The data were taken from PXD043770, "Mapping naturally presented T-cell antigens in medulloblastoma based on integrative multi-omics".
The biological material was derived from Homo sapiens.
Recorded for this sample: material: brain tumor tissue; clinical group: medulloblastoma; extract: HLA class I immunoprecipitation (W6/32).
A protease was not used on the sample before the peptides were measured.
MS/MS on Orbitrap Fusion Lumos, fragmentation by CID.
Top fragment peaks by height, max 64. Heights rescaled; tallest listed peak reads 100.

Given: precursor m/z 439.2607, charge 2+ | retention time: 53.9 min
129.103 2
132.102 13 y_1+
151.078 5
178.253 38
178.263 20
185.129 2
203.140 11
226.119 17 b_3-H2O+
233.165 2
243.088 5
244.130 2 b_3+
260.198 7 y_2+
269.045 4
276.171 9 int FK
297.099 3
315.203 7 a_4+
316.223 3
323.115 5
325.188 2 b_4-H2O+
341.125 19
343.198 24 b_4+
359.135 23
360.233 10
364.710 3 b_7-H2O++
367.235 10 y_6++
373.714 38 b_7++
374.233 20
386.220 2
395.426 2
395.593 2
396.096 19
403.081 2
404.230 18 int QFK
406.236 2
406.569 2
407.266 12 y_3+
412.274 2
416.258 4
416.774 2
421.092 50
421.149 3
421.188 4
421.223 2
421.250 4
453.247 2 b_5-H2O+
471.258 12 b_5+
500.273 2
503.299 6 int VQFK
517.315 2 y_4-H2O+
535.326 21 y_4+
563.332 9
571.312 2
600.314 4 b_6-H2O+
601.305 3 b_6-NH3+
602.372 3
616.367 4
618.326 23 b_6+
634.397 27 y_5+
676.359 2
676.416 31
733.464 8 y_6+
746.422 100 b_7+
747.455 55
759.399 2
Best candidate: GSVVQFKI (0.99)
Molecular formula: C41H68N10O11 | Theoretical neutral mass: 876.5069 Da | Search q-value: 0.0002 | Precursor neutral mass: 876.507 Da | Stretches of unproven order: G1-S2